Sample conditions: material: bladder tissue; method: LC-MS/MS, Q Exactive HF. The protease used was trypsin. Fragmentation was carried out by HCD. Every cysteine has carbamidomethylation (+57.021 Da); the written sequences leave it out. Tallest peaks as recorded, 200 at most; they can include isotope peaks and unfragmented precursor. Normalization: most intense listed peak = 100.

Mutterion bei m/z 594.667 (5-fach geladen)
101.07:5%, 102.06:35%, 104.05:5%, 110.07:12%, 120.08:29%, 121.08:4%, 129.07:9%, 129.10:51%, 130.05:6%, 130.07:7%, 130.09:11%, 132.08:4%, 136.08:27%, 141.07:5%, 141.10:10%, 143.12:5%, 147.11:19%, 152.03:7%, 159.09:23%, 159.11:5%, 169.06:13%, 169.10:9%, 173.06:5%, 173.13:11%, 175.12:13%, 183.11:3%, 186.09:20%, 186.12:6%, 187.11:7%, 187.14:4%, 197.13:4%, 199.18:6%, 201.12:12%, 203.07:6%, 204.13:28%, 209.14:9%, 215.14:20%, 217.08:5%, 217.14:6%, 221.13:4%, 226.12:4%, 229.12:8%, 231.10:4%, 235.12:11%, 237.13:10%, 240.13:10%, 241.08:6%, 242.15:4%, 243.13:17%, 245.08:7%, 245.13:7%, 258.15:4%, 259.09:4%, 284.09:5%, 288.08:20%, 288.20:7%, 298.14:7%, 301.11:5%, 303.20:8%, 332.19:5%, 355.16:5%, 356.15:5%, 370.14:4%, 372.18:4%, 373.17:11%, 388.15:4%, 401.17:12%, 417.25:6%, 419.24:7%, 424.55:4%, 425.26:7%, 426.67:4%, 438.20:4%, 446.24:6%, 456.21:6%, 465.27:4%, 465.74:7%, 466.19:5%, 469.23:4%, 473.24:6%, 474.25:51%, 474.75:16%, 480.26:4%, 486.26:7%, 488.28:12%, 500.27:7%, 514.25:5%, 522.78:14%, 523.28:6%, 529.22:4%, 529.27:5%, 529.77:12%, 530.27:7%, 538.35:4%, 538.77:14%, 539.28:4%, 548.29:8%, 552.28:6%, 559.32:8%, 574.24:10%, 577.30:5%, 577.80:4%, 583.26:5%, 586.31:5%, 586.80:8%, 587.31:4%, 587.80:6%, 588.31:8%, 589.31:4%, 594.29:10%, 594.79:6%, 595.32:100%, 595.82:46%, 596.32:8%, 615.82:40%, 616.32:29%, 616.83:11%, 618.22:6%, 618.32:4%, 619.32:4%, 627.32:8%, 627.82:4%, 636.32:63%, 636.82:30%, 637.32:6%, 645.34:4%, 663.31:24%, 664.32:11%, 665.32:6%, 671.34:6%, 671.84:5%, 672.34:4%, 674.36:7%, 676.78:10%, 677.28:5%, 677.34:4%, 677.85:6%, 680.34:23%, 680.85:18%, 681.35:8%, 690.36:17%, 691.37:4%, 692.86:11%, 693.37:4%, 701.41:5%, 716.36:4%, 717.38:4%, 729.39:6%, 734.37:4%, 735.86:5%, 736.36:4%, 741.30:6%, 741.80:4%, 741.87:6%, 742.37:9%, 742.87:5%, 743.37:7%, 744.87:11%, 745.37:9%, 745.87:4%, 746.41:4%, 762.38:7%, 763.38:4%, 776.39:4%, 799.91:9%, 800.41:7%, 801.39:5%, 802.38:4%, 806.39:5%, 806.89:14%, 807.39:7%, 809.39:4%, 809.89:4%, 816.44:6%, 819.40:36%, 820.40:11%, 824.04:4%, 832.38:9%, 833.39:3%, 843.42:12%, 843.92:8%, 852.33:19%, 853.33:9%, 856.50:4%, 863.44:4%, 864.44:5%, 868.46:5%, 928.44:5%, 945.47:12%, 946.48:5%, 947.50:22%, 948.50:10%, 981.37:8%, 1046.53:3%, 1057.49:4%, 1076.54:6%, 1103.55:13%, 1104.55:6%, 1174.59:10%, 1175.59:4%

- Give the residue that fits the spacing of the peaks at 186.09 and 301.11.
  Here the gap is 115.02, a match for aspartate (D) with its residue mass of 115.03.

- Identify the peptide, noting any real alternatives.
  GQDSIPHHSDYDEEEWDRVWANVGK 99%

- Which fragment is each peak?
  101.07 [immonium Q]; 102.06 [immonium E]; 110.07 [immonium H]; 129.10 [y1-H2O]; 130.09 [y1-NH3]; 136.08 [immonium Y]; 147.11 [y1]; 159.09 [immonium W]; 169.06 [b2-NH3]; 186.09 [b2]; 186.12 [y2-H2O]; 187.11 [y2-NH3]; 204.13 [y2]; 284.09 [b3-NH3]; 301.11 [b3]; 303.20 [y3]; 370.14 [b4-H2O]; 372.18 [internal PHH]; 388.15 [b4]; 417.25 [y4]; 465.27 [y8++]; 488.28 [y5]; 522.78 [y9++]; 523.28 [y9++ M+1]; 529.22 [b10-NH3++]; 574.24 [internal PHHSD]; 583.26 [y24^5]; 615.82 [y10++]; 616.32 [y10++ M+1]; 616.83 [y10++ M+2]; 671.34 [y11-H2O++]; 671.84 [y11-H2O++ M+1]; 672.34 [y11-H2O++ M+2]; 674.36 [y6]; 676.78 [b12++]; 677.28 [b12++ M+1]; 680.34 [y11++]; 680.85 [y11++ M+1]; 681.35 [y11++ M+2]; 735.86 [y12-H2O++]; 736.36 [y12-H2O++ M+1]; 741.30 [b13++]; 741.80 [b13++ M+1]; 744.87 [y12++]; 745.37 [y12++ M+1]; 745.87 [y12++ M+2]; 809.39 [y13++]; 809.89 [y13++ M+1]